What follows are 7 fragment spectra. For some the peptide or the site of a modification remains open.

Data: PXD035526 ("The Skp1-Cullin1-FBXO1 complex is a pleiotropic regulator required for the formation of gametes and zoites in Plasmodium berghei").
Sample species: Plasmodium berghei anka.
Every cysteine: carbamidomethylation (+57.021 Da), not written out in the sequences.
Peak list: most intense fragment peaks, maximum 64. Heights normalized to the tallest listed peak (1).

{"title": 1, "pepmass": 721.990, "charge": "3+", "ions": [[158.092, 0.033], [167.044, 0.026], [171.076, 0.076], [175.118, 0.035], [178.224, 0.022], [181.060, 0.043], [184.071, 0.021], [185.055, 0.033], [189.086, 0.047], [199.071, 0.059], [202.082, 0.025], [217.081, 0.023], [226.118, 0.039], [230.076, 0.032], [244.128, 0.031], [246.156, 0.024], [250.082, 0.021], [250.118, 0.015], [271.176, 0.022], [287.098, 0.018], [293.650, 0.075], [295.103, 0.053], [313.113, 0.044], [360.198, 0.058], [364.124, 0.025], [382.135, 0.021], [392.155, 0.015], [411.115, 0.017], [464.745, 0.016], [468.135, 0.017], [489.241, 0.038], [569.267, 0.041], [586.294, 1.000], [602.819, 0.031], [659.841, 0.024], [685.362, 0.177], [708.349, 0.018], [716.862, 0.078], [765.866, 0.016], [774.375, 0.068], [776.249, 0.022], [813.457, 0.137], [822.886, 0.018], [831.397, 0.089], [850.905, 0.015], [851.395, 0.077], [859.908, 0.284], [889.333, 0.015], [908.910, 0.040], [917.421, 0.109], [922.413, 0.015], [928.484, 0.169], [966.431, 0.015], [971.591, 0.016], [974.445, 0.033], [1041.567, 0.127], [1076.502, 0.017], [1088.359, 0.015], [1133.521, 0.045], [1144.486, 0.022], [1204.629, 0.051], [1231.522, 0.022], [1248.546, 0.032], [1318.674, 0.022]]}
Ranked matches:
1) ESNN(deam)GNDNNYLDKVPENAR | 99%
Order not shown by the fragments: E1-S2
Marked peaks:
158.092 y1-NH3
175.118 y1
184.071 SN-H2O internal
189.086 a2
199.071 b2-H2O
202.082 SN internal
217.081 b2
230.076 NN(deam) internal
244.128 DK internal
246.156 y2
287.098 NN(deam)G internal
293.650 y5^2
313.113 b3-H2O
360.198 y3
392.155 NNY internal
464.745 y8^2
489.241 y4
569.267 y5-NH3
586.294 y5
602.819 y10^2
659.841 y11^2
685.362 y6
708.349 y12-NH3^2
716.862 y12^2
765.866 y13-NH3^2
774.375 y13^2
813.457 y7
822.886 y14-NH3^2
831.397 y14^2
850.905 y15-H2O^2
851.395 y15-NH3^2
859.908 y15^2
908.910 y16-NH3^2
917.421 y16^2
928.484 y8
974.445 y17^2
1041.567 y9
1204.629 y10
1318.674 y11

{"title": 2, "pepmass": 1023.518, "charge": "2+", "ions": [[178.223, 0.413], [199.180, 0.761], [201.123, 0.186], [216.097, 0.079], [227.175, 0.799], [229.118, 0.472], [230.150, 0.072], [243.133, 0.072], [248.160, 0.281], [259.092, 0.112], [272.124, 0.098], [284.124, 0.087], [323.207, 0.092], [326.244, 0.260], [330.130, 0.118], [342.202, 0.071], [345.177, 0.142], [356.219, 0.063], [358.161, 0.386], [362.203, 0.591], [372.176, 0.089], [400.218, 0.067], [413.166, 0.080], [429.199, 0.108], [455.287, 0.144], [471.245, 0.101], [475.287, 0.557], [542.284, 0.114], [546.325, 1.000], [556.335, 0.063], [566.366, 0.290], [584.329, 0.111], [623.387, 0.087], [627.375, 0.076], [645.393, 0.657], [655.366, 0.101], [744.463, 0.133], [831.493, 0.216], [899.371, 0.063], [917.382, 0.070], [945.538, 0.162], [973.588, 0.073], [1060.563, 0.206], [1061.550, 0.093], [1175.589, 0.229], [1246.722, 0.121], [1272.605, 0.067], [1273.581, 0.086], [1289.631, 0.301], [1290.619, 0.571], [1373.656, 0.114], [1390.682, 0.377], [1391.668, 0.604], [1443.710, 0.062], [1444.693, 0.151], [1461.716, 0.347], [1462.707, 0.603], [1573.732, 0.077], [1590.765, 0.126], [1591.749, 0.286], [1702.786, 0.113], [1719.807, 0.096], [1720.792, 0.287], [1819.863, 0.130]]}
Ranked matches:
1) LIVEEATN(deam)DDNSVVALNTK | 99%
Order not shown by the fragments: T18-K19
Marked peaks:
199.180 a2
201.123 VE-CO internal
216.097 NT internal
227.175 b2
229.118 VE internal
230.150 y2-H2O
248.160 y2
259.092 EE internal
326.244 b3
330.130 EEA internal
342.202 IVE internal
345.177 y3-NH3
358.161 VEE internal
362.203 y3
400.218 NSVV internal
429.199 VEEA internal
455.287 b4
471.245 IVEE internal
475.287 y4
546.325 y5
556.335 a5
584.329 b5
627.375 a6
645.393 y6
655.366 b6
744.463 y7
831.493 y8
945.538 y9
1060.563 y10
1061.550 y10 13C
1175.589 y11
1272.605 y12-H2O
1273.581 y12-NH3
1290.619 y12
1373.656 y13-H2O
1391.668 y13
1444.693 y14-H2O
1462.707 y14
1573.732 y15-H2O
1591.749 y15
1702.786 y16-H2O
1720.792 y16
1819.863 y17

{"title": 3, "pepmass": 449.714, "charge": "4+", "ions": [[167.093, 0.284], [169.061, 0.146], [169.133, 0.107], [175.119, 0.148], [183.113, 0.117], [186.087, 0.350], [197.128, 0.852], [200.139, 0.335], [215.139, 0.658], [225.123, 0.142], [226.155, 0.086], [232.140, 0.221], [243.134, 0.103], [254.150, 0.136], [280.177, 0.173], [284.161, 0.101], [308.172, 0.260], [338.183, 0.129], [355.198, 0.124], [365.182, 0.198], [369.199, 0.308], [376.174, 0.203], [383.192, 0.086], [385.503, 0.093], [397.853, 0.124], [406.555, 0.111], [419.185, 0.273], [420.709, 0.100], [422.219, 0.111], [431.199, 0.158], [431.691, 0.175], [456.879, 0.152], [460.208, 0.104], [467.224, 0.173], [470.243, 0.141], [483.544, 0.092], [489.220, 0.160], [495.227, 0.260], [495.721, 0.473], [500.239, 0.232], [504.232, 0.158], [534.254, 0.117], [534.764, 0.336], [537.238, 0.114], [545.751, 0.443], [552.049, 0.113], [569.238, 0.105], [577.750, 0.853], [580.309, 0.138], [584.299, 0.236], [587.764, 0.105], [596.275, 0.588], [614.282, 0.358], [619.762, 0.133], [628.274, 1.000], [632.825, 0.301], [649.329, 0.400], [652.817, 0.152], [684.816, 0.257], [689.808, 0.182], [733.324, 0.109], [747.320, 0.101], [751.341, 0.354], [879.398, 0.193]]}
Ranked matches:
1) ELANLTM(ox)QQHNMHGR | 99%
Order not shown by the fragments: E1-L2, A3-N4
Marked peaks:
175.119 y1
186.087 AN internal
215.139 a2
225.123 b2-H2O
232.140 y2
243.134 b2
369.199 y3
376.174 y6^2
385.503 y9^3
419.185 y10^3
431.691 y7-NH3^2
456.879 y11^3
495.721 y8-NH3^2
500.239 y4
504.232 y8^2
545.751 y9-CH4SO^2
569.238 y9-NH3^2
577.750 y9^2
596.275 y10-CH4SO^2
614.282 y5
619.762 y10-NH3^2
628.274 y10^2
652.817 y11-CH4SO^2
684.816 y11^2
733.324 y12-NH3^2
751.341 y6
879.398 y7

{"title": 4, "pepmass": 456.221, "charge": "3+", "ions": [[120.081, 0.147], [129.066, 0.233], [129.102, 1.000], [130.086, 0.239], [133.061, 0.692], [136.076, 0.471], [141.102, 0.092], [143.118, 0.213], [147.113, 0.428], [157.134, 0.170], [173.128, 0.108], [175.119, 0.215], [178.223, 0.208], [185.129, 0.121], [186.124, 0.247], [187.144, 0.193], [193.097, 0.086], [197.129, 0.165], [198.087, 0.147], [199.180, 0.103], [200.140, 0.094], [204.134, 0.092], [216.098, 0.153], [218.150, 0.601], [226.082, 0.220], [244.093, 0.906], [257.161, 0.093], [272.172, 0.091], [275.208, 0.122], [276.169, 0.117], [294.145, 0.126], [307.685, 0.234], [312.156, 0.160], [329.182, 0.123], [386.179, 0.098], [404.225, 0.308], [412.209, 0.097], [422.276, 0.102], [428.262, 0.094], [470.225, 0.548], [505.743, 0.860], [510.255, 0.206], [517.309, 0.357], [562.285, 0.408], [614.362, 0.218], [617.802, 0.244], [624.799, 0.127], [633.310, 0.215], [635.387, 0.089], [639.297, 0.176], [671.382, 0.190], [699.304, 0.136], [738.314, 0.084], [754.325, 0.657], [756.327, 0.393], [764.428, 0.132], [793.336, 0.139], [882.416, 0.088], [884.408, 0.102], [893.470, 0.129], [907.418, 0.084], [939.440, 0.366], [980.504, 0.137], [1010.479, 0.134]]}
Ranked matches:
1) NQ(deam)LAGKDEYEAK | 60%
2) N(deam)QLAGKDEYEAK | 35%
Marked peaks, assuming the first:
129.066 AG internal
129.102 y1-H2O
130.086 y1-NH3
136.076 immonium Y
147.113 y1
157.134 LA-CO internal
185.129 LA internal
186.124 GK internal
200.140 y2-H2O
216.098 a2
218.150 y2
226.082 b2-H2O
244.093 b2
257.161 AGK internal
329.182 a3
470.225 y8^2
505.743 y9^2
510.255 y4
562.285 y10^2
617.802 y11-H2O^2
639.297 y5
754.325 y6
882.416 y7
939.440 y8
1010.479 y9

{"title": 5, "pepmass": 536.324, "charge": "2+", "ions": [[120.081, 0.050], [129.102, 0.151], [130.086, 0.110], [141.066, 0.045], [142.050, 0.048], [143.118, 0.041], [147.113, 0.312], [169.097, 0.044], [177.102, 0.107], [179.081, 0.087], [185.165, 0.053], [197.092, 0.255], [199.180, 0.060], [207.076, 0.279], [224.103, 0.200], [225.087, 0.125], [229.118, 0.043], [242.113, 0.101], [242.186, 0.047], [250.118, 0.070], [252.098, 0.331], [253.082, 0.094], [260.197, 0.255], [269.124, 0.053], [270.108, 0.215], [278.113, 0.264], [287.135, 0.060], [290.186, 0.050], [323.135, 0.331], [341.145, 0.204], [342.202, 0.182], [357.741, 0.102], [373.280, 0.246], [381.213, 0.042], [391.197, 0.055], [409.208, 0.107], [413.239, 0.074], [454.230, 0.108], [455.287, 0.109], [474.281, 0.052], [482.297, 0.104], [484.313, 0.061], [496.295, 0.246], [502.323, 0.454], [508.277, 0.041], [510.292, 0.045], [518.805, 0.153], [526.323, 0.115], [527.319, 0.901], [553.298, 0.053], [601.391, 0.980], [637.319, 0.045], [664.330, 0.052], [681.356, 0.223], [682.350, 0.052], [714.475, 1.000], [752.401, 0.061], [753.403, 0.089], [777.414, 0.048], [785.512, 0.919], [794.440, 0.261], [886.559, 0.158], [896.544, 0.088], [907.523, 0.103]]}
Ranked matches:
1) KDNLIN(deam)IIK | 98%
Order not shown by the fragments: K1-N3, I5-N6
Marked peaks:
129.102 y1-H2O
130.086 y1-NH3
147.113 y1
229.118 IN(deam) internal
242.186 y2-H2O
260.197 y2
341.145 b3-NH3
342.202 LIN(deam) internal
357.741 y6^2
373.280 y3
454.230 b4-NH3
455.287 LIN(deam)I internal
527.319 parent-H2O^2
601.391 y5
681.356 b6-H2O
682.350 b6-H2O 13C
714.475 y6
794.440 b7-H2O
907.523 b8-H2O

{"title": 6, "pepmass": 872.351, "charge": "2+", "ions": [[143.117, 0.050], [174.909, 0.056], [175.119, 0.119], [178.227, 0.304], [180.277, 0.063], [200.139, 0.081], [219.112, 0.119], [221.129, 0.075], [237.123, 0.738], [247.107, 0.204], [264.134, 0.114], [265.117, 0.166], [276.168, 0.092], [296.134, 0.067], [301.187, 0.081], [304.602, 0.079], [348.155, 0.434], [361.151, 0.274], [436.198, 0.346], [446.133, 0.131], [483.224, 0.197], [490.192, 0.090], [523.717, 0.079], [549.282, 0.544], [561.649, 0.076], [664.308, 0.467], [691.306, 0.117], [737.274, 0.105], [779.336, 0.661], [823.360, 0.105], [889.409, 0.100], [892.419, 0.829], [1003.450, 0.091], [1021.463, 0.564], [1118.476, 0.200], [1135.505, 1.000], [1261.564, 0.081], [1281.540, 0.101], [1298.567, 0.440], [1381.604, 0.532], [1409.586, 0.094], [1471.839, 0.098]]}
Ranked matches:
1) TYT(ph)YNELDDICTR | 98%
Order not shown by the fragments: T1-Y2
Marked peaks:
175.119 y1
237.123 a2
247.107 b2-H2O
265.117 b2
276.168 y2
348.155 b3-H3PO4
436.198 y3
446.133 b3
490.192 DICT internal
549.282 y4
664.308 y5
691.306 y11-H3PO4^2
779.336 y6
823.360 parent-H3PO4^2
892.419 y7
1003.450 y8-H2O
1021.463 y8
1118.476 y9-NH3
1135.505 y9
1281.540 y10-NH3
1298.567 y10
1381.604 y11-H3PO4

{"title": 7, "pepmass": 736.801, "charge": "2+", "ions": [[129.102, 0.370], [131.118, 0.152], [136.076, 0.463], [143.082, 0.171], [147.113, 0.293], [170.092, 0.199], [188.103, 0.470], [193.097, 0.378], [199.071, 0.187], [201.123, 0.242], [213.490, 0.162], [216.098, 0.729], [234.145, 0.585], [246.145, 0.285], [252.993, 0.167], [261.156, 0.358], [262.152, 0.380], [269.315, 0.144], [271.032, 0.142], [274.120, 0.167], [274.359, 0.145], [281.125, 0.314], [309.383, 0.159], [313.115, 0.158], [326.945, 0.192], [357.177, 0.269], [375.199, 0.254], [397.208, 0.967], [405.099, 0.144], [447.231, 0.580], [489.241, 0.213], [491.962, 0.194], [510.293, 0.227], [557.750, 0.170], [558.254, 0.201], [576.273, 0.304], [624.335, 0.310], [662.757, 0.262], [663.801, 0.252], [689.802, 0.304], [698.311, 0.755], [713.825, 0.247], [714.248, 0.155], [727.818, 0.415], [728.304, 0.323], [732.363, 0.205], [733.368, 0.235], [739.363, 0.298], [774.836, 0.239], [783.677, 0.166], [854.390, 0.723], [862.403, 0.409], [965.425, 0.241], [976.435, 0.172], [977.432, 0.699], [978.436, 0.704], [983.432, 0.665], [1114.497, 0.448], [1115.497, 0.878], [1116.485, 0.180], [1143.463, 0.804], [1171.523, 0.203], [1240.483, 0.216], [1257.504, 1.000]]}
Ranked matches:
1) NTNCEDDNIYSK | 99%
Order not shown by the fragments: N1-T2
Marked peaks:
129.102 y1-H2O
136.076 immonium Y
147.113 y1
188.103 a2
199.071 b2-NH3
216.098 b2
234.145 y2
313.115 b3-NH3
397.208 y3
510.293 y4
624.335 y5
739.363 y6
854.390 y7
965.425 y8-H2O
983.432 y8
1143.463 y9
1240.483 y10-NH3
1257.504 y10